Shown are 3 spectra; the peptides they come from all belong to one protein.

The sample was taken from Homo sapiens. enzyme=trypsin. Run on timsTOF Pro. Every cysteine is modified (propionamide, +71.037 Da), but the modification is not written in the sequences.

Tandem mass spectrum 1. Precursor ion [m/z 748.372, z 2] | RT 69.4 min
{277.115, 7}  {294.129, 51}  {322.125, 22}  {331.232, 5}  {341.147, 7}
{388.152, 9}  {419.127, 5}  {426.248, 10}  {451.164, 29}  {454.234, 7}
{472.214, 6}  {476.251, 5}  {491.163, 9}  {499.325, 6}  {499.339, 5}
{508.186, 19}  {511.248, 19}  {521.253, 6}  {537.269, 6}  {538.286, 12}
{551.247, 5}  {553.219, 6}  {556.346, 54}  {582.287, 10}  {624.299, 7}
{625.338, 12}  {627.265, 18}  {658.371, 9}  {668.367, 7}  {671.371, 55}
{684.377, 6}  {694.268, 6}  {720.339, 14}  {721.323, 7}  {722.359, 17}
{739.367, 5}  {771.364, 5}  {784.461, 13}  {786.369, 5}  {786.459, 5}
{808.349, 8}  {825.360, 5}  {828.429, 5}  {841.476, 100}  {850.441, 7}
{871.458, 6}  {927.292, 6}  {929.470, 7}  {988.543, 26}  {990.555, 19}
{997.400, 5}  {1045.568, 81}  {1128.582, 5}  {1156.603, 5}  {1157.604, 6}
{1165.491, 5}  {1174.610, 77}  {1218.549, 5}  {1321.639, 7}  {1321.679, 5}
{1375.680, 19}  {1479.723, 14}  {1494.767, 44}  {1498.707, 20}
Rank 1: CFEGFGIDGPAIAK
Confidence in the match: 99%
Peak assignments:
{277.115, 7}[unknown]  {294.129, 51}[a2]  {322.125, 22}[b2]  {331.232, 5}[y3]  {341.147, 7}[internal DGPA]
{388.152, 9}[unknown]  {419.127, 5}[unknown]  {426.248, 10}[unknown]  {451.164, 29}[b3]  {454.234, 7}[unknown]
{472.214, 6}[unknown]  {476.251, 5}[unknown]  {491.163, 9}[unknown]  {499.325, 6}[y5]  {499.339, 5}[unknown]
{508.186, 19}[b4]  {511.248, 19}[unknown]  {521.253, 6}[unknown]  {537.269, 6}[unknown]  {538.286, 12}[unknown]
{551.247, 5}[unknown]  {553.219, 6}[unknown]  {556.346, 54}[y6]  {582.287, 10}[unknown]  {624.299, 7}[unknown]
{625.338, 12}[unknown]  {627.265, 18}[unknown]  {658.371, 9}[unknown]  {668.367, 7}[unknown]  {671.371, 55}[y7]
{684.377, 6}[unknown]  {694.268, 6}[b6-H2O]  {720.339, 14}[unknown]  {721.323, 7}[unknown]  {722.359, 17}[unknown]
{739.367, 5}[prec-H2O++]  {771.364, 5}[unknown]  {784.461, 13}[y8]  {786.369, 5}[unknown]  {786.459, 5}[unknown]
{808.349, 8}[unknown]  {825.360, 5}[b7]  {828.429, 5}[unknown]  {841.476, 100}[y9]  {850.441, 7}[unknown]
{871.458, 6}[unknown]  {927.292, 6}[unknown]  {929.470, 7}[unknown]  {988.543, 26}[y10]  {990.555, 19}[unknown]
{997.400, 5}[b9]  {1045.568, 81}[y11]  {1128.582, 5}[unknown]  {1156.603, 5}[y12-H2O]  {1157.604, 6}[y12-H2O isotope]
{1165.491, 5}[b11]  {1174.610, 77}[y12]  {1218.549, 5}[unknown]  {1321.639, 7}[unknown]  {1321.679, 5}[y13]
{1375.680, 19}[unknown]  {1479.723, 14}[unknown]  {1494.767, 44}[unknown]  {1498.707, 20}[unknown]

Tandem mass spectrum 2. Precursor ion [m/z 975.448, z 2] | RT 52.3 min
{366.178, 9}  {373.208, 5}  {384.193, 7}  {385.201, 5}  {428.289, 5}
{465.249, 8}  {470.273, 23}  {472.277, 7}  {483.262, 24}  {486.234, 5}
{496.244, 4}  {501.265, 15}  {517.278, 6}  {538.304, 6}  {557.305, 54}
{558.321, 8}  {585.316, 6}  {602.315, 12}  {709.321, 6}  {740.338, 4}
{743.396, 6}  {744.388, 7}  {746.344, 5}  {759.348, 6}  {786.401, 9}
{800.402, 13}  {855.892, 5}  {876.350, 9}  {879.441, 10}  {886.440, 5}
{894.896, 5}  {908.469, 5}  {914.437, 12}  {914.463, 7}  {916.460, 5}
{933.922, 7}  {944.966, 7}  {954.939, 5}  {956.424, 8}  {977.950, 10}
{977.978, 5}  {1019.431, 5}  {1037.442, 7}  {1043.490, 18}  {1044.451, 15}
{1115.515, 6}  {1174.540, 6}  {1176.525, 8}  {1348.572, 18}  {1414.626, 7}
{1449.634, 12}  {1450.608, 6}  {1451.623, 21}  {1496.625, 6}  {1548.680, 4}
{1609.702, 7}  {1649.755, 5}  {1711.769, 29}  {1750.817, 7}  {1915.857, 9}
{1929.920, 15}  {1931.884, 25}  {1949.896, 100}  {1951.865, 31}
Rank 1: AQTTVTCMENGWSPTPR
Confidence in the match: 99%
Peak assignments:
{366.178, 9}[unknown]  {373.208, 5}[unknown]  {384.193, 7}[b4-H2O]  {385.201, 5}[unknown]  {428.289, 5}[unknown]
{465.249, 8}[unknown]  {470.273, 23}[y4]  {472.277, 7}[unknown]  {483.262, 24}[b5-H2O]  {486.234, 5}[unknown]
{496.244, 4}[unknown]  {501.265, 15}[b5]  {517.278, 6}[unknown]  {538.304, 6}[unknown]  {557.305, 54}[y5]
{558.321, 8}[unknown]  {585.316, 6}[unknown]  {602.315, 12}[b6]  {709.321, 6}[unknown]  {740.338, 4}[unknown]
{743.396, 6}[y6]  {744.388, 7}[unknown]  {746.344, 5}[unknown]  {759.348, 6}[b7-NH3]  {786.401, 9}[unknown]
{800.402, 13}[y7]  {855.892, 5}[unknown]  {876.350, 9}[unknown]  {879.441, 10}[unknown]  {886.440, 5}[unknown]
{894.896, 5}[unknown]  {908.469, 5}[unknown]  {914.437, 12}[y8]  {914.463, 7}[unknown]  {916.460, 5}[unknown]
{933.922, 7}[unknown]  {944.966, 7}[unknown]  {954.939, 5}[unknown]  {956.424, 8}[unknown]  {977.950, 10}[unknown]
{977.978, 5}[unknown]  {1019.431, 5}[b9-NH3]  {1037.442, 7}[unknown]  {1043.490, 18}[y9]  {1044.451, 15}[unknown]
{1115.515, 6}[unknown]  {1174.540, 6}[y10]  {1176.525, 8}[unknown]  {1348.572, 18}[y11]  {1414.626, 7}[unknown]
{1449.634, 12}[y12]  {1450.608, 6}[unknown]  {1451.623, 21}[unknown]  {1496.625, 6}[unknown]  {1548.680, 4}[y13]
{1609.702, 7}[unknown]  {1649.755, 5}[y14]  {1711.769, 29}[unknown]  {1750.817, 7}[y15]  {1915.857, 9}[unknown]
{1929.920, 15}[unknown]  {1931.884, 25}[unknown]  {1949.896, 100}[prec]  {1951.865, 31}[unknown]

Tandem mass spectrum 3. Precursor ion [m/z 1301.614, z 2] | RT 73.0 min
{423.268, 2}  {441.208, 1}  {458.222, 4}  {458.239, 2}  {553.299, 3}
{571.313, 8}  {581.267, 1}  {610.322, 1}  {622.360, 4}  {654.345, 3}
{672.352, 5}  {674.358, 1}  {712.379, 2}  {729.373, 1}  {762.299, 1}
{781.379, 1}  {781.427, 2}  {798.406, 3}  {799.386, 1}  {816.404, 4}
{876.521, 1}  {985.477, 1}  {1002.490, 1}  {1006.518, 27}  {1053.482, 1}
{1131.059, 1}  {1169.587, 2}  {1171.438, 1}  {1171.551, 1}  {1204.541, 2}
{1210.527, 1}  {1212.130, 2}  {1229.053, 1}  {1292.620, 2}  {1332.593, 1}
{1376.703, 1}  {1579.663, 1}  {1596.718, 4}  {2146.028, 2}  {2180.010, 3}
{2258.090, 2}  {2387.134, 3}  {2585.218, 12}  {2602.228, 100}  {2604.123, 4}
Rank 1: NTEILTGSWSDQTYPEGTQAIYK
Confidence in the match: 99%
Peak assignments:
{423.268, 2}[y3]  {441.208, 1}[unknown]  {458.222, 4}[b4]  {458.239, 2}[unknown]  {553.299, 3}[b5-H2O]
{571.313, 8}[b5]  {581.267, 1}[unknown]  {610.322, 1}[unknown]  {622.360, 4}[y5]  {654.345, 3}[b6-H2O]
{672.352, 5}[b6]  {674.358, 1}[unknown]  {712.379, 2}[unknown]  {729.373, 1}[b7]  {762.299, 1}[unknown]
{781.379, 1}[unknown]  {781.427, 2}[unknown]  {798.406, 3}[b8-H2O]  {799.386, 1}[b8-NH3]  {816.404, 4}[b8]
{876.521, 1}[unknown]  {985.477, 1}[b9-NH3]  {1002.490, 1}[b9]  {1006.518, 27}[y9]  {1053.482, 1}[unknown]
{1131.059, 1}[unknown]  {1169.587, 2}[y10]  {1171.438, 1}[unknown]  {1171.551, 1}[unknown]  {1204.541, 2}[b11]
{1210.527, 1}[unknown]  {1212.130, 2}[unknown]  {1229.053, 1}[unknown]  {1292.620, 2}[prec-H2O++]  {1332.593, 1}[b12]
{1376.703, 1}[unknown]  {1579.663, 1}[b14-NH3]  {1596.718, 4}[b14]  {2146.028, 2}[unknown]  {2180.010, 3}[b20]
{2258.090, 2}[y20]  {2387.134, 3}[y21]  {2585.218, 12}[unknown]  {2602.228, 100}[prec]  {2604.123, 4}[unknown]

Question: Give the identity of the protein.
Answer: Complement factor H (CFH, P08603).

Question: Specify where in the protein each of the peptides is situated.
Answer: NTEILTGSWSDQTYPEGTQAIYK (29-51), AQTTVTCMENGWSPTPR (425-441), CFEGFGIDGPAIAK (959-972).

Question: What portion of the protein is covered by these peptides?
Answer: They cover 4% of the protein, 54 of its 1231 residues.